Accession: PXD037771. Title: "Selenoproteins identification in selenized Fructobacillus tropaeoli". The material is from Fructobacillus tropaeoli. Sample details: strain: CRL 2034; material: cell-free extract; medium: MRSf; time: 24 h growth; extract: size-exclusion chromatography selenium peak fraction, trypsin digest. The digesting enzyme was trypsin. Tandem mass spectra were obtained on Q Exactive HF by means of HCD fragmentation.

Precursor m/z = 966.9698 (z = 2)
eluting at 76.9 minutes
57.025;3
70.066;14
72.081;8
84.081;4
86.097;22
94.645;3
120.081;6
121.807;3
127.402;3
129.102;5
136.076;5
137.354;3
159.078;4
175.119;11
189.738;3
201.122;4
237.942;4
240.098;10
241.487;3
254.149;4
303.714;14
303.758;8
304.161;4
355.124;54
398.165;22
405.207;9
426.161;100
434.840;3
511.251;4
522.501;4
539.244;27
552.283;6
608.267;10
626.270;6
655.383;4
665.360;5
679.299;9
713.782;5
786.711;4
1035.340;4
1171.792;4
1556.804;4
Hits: {"(pyro)-QQDALSALSGGAADLFTER": "secure"}
Elemental formula: C82H129N23O31; Error: +1.3 ppm; Share of listed intensity explained: 71%
Marked peaks: 86.097 (immonium L/I), 120.081 (immonium F), 159.078 (internal SA), 175.119 (y1), 201.122 (internal LS), 240.098 (b2), 304.161 (y2), 355.124 (b3), 398.165 (a4), 405.207 (y3), 426.161 (b4), 511.251 (a5), 539.244 (b5), 608.267 (b6-H2O), 626.270 (b6), 665.360 (y5), 679.299 (b7-H2O)